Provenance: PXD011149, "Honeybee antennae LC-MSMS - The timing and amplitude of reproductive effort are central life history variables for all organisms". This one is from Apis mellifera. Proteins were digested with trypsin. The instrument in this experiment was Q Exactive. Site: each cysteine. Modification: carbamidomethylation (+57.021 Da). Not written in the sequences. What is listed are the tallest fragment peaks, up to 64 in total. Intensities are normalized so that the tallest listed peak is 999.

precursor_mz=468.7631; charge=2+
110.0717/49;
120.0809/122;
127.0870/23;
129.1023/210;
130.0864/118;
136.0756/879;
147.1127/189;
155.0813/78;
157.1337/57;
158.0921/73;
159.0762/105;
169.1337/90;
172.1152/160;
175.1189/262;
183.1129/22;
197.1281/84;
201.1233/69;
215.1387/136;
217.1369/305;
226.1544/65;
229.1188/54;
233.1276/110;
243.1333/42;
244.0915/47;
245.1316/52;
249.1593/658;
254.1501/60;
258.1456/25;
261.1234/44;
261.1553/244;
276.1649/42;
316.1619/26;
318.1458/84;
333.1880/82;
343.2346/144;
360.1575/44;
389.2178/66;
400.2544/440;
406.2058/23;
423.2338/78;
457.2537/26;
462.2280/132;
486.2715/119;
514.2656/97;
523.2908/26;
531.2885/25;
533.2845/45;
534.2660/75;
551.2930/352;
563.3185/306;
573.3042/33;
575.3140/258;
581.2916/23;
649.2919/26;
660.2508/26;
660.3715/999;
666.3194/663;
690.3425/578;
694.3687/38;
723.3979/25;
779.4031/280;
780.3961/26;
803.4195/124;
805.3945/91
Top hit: YIPYGPVK [99%]
Mods: none | Formula: C47H69N9O11 | Precursor error: -0.0 ppm | Share of listed intensity explained: 42% | Cleavages seen: 5 of 7 | Protein match: Proline dehydrogenase (LOC411808, A0A7M7GPW1) | Residues: 561-568 | Precursor neutral mass: 935.512 Da | Residues whose order the peaks leave open: Y1-I2, P6-V7
Interpreted peaks: 147.11: y1 | 343.23: y3 | 400.25: y4 | 563.32: y5 | 660.37: y6 | 129.10: y1-H2O | 130.09: y1-NH3 | 249.16: a2 | 254.15: internal GPV | 318.15: internal PYG | 514.27: internal PYGPV | 136.08: imm. Y
Likely co-fragmented peptide: SAIDQFTR, 2+, precursor 469.24. Ions: 159.08: b2 | 175.12: y1 | 276.16: y2 | 423.23: y3 | 551.29: y4 | 666.32: y5 | 779.40: y6